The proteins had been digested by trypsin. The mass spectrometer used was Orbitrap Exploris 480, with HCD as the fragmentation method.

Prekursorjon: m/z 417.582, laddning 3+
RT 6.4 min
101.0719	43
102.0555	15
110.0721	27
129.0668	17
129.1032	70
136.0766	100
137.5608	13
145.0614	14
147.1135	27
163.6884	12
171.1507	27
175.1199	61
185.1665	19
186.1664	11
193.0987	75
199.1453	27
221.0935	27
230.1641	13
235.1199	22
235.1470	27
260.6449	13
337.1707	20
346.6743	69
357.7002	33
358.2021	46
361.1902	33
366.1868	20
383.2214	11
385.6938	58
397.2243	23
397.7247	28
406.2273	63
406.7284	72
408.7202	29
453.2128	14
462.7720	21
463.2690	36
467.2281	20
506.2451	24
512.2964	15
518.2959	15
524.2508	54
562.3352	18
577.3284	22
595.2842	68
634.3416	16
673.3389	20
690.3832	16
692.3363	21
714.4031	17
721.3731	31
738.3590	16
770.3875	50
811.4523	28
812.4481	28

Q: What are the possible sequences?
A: GAVVLPHGTGKSK
Confidence in the match: very high, 99%

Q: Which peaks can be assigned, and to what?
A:
ion	m/z
a2	101.0719
imm. H	110.0721
b2	129.0668
y1-18	129.1032
y1	147.1135
y7(2+)	357.7002
y8-18(2+)	397.2243
y8(2+)	406.2273
y9(2+)	462.7720
y10(2+)	512.2964
y6	577.3284
y7	714.4031
y8	811.4523

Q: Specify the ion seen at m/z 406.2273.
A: Assignment for m/z 406.2273: y8(2+), i.e. the last 8 residues (PHGTGKSK), charge 2+.

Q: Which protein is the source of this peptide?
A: Large ribosomal subunit protein uL1 (rplA, A0A8S0X3I8), residues 61 to 73.

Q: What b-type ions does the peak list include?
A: b2.